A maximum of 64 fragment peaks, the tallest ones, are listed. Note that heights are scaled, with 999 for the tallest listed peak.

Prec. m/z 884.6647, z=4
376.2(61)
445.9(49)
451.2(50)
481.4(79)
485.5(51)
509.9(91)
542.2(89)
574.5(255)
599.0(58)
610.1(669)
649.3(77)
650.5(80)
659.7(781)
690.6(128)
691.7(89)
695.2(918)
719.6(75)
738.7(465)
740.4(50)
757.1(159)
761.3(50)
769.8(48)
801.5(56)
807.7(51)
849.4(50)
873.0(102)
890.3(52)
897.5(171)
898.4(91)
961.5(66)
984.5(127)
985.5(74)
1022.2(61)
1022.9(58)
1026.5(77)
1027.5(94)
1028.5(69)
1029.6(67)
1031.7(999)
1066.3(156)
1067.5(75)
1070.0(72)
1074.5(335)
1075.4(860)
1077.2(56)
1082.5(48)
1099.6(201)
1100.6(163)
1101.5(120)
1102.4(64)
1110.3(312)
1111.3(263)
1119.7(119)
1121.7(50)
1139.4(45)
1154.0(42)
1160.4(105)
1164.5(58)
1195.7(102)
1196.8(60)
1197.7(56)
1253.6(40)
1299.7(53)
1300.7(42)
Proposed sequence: [+229.1629]-EEMAAEAGEAVASPMDDGFVSLDSPSYVLYR 90%
Mass error: -2.2 ppm
Explained intensity: 42%
Cleavages seen: 14 of 30
Source protein: Protein farnesyltransferase/geranylgeranyltransferase type-1 subunit alpha (FNTA, P49354)
Protein positions: 37-67
Organism: Homo sapiens
Measured neutral mass: 3534.630 Da
Residues whose order the peaks leave open: E1-A4, A5-E6, P14-V20, S21-L22, P25-V28, L29-R31
Matched peaks: 451.2 y_3, 897.5 y_7, 984.5 y_8, 1099.6 y_9, 650.5 y_11++, 1074.5 y_19++, 1110.3 y_20++, 690.6 b_4, 890.3 b_6, 961.5 b_7, 509.9 b_8++, 574.5 b_9++, 610.1 b_10++, 738.7 b_13++, 1082.5 y_9-NH3, 695.2 y_5-H2O or b_12++, 898.4 y_7 M+1, 985.5 y_8 M+1, 1100.6 y_9 M+1

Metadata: Sample source (organism): Homo sapiens. The sample: material: cell line lysate. Proteolytic enzyme: trypsin. Peptides were fragmented with CID and the spectra were recorded on Orbitrap Fusion. Expect fragment mass errors of up to 0.5 m/z.